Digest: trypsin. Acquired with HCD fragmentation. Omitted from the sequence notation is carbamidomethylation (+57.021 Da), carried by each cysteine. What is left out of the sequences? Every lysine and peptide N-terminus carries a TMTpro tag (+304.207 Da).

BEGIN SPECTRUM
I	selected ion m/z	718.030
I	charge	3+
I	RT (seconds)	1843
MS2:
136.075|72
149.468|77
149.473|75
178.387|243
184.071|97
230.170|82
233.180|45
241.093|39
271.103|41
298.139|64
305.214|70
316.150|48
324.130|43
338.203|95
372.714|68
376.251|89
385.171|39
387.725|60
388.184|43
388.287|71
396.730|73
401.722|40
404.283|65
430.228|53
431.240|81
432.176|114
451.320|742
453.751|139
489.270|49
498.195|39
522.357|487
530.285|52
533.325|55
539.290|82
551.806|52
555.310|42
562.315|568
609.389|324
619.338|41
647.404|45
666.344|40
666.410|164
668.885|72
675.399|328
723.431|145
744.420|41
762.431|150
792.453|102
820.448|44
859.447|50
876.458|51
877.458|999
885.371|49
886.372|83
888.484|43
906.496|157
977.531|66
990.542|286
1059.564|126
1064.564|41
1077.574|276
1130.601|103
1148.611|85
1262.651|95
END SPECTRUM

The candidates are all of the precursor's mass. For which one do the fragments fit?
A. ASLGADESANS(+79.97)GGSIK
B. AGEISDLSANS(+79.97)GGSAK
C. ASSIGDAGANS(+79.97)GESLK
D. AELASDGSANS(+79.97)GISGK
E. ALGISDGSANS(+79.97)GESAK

The answer is B.

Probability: 99%
Peak annotations: y1 at 451.320; y2 at 522.357; y3 at 609.389; y4 at 666.410; y5 at 723.431; b1 at 376.251; b3 at 562.315; b4 at 675.399; b5 at 762.431; b6 at 877.458; b7 at 990.542; b8 at 1077.574; b9 at 1148.611; b10 at 1262.651; y6-H3PO4 at 792.453; y6-H3PO4++ at 396.730; y7-H3PO4 at 906.496; y7-H3PO4++ at 453.751; y8-H3PO4 at 977.531; y8-H3PO4++ at 489.270; y9-H3PO4 at 1064.564; b5-H2O at 744.420; b6-H2O at 859.447; b8-H2O at 1059.564; b9-H2O at 1130.601; a4 at 647.404; ISD-H2O internal at 298.139; ISD internal at 316.150; whole tag at 305.214